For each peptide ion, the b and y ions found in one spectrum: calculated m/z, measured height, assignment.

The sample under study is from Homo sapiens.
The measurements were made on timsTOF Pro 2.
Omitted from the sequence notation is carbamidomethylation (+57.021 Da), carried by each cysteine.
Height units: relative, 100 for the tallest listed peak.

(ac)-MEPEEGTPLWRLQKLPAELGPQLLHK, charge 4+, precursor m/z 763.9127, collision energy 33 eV
303.101, Intensität 59 (b2)
453.282, Intensität 69 (y8^2+)
601.848, Intensität 100 (y11^2+)
638.398, Intensität 23 (y5)
735.451, Intensität 68 (y6)
792.473, Intensität 57 (y7)
925.977, Intensität 69 (b15^2+)
1105.636, Intensität 91 (y10)
1202.689, Intensität 32 (y11)
1315.773, Intensität 32 (y12)

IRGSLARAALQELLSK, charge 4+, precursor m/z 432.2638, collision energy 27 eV
234.145, Intensität 56 (y2)
347.229, Intensität 41 (y3)
359.211, Intensität 100 (y6^2+)
448.775, Intensität 89 (b9^2+)
460.313, Intensität 59 (y4)
505.317, Intensität 60 (b10^2+)
527.330, Intensität 83 (b5)
569.346, Intensität 79 (b11^2+)
589.356, Intensität 51 (y5)
633.867, Intensität 89 (b12^2+)
896.542, Intensität 65 (b9)
972.572, Intensität 50 (y9)

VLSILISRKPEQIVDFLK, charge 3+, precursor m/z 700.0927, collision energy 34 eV
213.160, Intensität 61 (b2)
300.192, Intensität 43 (b3)
413.276, Intensität 51 (b4)
496.277, Intensität 24 (y8^2+)
522.292, Intensität 64 (y4)
639.444, Intensität 15 (b6)
686.901, Intensität 29 (y11^2+)
730.417, Intensität 24 (y12^2+)
786.959, Intensität 55 (y13^2+)
843.501, Intensität 93 (y14^2+)
900.043, Intensität 36 (y15^2+)
943.559, Intensität 100 (y16^2+)
976.583, Intensität 54 (b17^2+)
1000.101, Intensität 36 (y17^2+)

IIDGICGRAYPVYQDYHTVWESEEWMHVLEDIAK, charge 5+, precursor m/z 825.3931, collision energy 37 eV
218.150, Intensität 58 (y2)
331.234, Intensität 53 (y3)
342.202, Intensität 57 (b3)
446.261, Intensität 55 (y4)
462.761, Intensität 100 (y8^2+)
512.308, Intensität 27 (b5)
575.304, Intensität 54 (y5)
608.811, Intensität 76 (b11^2+)
621.321, Intensität 80 (y10^2+)
658.345, Intensität 13 (b12^2+)
688.388, Intensität 40 (y6)
750.364, Intensität 43 (y12^2+)
787.456, Intensität 42 (y7)
858.401, Intensität 57 (y14^2+)
924.515, Intensität 45 (y8)
942.951, Intensität 86 (b16^2+)
951.441, Intensität 50 (y15^2+)
1000.975, Intensität 53 (y16^2+)
1051.499, Intensität 53 (y17^2+)
1055.555, Intensität 80 (y9)
1062.004, Intensität 59 (b18^2+)
1119.562, Intensität 76 (b10)
1241.635, Intensität 29 (y10)
1259.073, Intensität 65 (y20^2+)

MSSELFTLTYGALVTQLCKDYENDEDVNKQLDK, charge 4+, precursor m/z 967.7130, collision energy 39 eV
435.154, Intensität 92 (b4)
503.282, Intensität 55 (y4)
548.238, Intensität 59 (b5)
695.307, Intensität 82 (b6)
745.420, Intensität 62 (y6)
805.371, Intensität 36 (y13^2+)
844.489, Intensität 31 (y7)
909.439, Intensität 96 (b8)
1006.947, Intensität 64 (y16^2+)
1010.486, Intensität 65 (b9)
1063.489, Intensität 100 (y17^2+)
1178.042, Intensität 86 (y19^2+)
1348.148, Intensität 71 (y23^2+)
1480.203, Intensität 66 (y25^2+)